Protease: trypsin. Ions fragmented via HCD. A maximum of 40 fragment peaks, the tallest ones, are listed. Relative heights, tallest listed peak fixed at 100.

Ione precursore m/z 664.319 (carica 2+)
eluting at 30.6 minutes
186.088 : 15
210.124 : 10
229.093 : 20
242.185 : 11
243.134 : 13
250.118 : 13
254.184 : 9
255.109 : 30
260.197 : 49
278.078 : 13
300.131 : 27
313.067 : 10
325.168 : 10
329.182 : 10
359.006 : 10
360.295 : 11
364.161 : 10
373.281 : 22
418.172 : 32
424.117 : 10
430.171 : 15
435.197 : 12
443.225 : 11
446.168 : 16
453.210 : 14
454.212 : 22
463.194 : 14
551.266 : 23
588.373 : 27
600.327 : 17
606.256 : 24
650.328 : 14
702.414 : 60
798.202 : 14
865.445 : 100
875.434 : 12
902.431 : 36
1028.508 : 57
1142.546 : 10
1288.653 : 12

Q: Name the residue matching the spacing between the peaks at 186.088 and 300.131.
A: The gap equals 114.043 and corresponds to asparagine (N), which has a residue mass of 114.043.

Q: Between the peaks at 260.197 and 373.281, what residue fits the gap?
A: The spacing comes out at 113.084. That corresponds to leucine or isoleucine (L/I), residue mass 113.084.

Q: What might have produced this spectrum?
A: AGGNYM[Dioxidation]NSQLIK
Confidence in the match: 0.90

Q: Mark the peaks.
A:
186.088 → b3
229.093 → int. GGN
242.185 → y2-H2O
260.197 → y2
278.078 → int. M[Dioxidation]N
300.131 → b4
329.182 → int. SQL
373.281 → y3
435.197 → a5
443.225 → int. NSQL
446.168 → b5-NH3
463.194 → b5
588.373 → y5
702.414 → y6
865.445 → y7
1028.508 → y8
1142.546 → y9